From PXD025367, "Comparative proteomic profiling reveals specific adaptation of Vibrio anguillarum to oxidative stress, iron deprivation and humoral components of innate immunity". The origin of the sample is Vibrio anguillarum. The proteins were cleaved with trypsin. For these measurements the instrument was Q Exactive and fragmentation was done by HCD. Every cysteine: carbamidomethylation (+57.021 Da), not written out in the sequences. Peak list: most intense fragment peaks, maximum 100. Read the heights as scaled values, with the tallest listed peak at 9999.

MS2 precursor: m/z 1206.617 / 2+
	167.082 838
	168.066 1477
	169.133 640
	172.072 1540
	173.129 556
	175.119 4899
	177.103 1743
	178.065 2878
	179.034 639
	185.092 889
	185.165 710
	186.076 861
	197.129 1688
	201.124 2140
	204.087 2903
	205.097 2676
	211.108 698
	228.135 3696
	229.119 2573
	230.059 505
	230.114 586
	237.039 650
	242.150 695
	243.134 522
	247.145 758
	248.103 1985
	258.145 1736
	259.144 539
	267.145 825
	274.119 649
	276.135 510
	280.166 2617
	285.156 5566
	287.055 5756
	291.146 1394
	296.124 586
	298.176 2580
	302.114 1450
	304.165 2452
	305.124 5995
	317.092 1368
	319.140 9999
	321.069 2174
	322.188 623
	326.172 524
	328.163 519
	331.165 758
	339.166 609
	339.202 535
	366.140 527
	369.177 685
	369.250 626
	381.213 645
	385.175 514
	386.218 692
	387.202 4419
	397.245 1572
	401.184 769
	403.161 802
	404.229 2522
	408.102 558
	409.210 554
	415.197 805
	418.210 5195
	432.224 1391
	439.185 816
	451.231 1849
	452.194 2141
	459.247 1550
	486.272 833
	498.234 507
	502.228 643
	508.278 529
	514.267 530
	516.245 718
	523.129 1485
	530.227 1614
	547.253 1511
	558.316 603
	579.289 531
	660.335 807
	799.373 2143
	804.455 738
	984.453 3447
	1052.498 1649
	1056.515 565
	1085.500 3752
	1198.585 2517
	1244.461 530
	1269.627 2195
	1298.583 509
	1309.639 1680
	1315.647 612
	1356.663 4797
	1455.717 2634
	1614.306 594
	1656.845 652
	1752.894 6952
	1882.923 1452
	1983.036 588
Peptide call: INGFVEPSLVSALTGQGYQFER
Confidence: near certain
PTMs: none | Formula: C109H166N28O34 | Bonds covered: 15 of 21 | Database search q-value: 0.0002 | Taxon: Vibrio anguillarum | Observed mass: 2411.219 Da | Stretches of unproven order: I1-N2, V5-E6, P7-L9, G15-Q16, G17-Y18
Interpreted peaks: 175.119 y1; 304.165 y2; 451.231 y3; 579.289 y4; 799.373 y6; 984.453 y8; 1085.500 y9; 1198.585 y10; 1269.627 y11; 1356.663 y12; 1455.717 y13; 1752.894 y16; 228.135 b2; 285.156 b3; 432.224 b4; 660.335 b6; 211.108 b2-NH3; 267.145 b3-H2O; 415.197 b4-NH3; 514.267 b5-NH3; 404.229 a4; 258.145 int(VSA); 280.166 int(PSL-H2O); 298.176 int(PSL); 319.140 int(NGF); 326.172 int(VEP); 397.245 int(PSLV); 418.210 int(NGFV)